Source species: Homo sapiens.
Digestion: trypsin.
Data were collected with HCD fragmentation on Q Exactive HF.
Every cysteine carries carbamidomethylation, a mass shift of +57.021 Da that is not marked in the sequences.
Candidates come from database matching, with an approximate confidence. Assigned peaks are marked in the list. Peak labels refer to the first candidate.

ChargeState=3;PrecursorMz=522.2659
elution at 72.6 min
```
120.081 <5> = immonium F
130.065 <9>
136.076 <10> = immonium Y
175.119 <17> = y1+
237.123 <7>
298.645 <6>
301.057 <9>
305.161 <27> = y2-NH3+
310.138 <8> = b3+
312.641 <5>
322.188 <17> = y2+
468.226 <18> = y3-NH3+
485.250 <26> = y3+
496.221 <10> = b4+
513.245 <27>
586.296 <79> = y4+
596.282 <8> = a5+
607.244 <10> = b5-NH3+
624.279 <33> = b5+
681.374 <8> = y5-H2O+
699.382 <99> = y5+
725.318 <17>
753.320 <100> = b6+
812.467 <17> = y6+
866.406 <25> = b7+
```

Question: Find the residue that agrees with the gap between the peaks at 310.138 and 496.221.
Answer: Difference 186.083, in line with tryptophan (W) (residue mass 186.079).

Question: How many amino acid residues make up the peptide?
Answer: 12 residues in total.

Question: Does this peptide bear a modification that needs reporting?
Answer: No, none to report.

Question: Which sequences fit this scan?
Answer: PPDWQEILTYFR (confident, 99%)

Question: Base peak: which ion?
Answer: That's b6+ at m/z 753.320, in other words the first 6 residues (PPDWQE), charge 1+.

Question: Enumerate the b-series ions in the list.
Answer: b3, b4, b5, b6 and b7.

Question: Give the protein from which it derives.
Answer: ATP-binding cassette sub-family E member 1 (ABCE1, P61221), residues 137 to 148.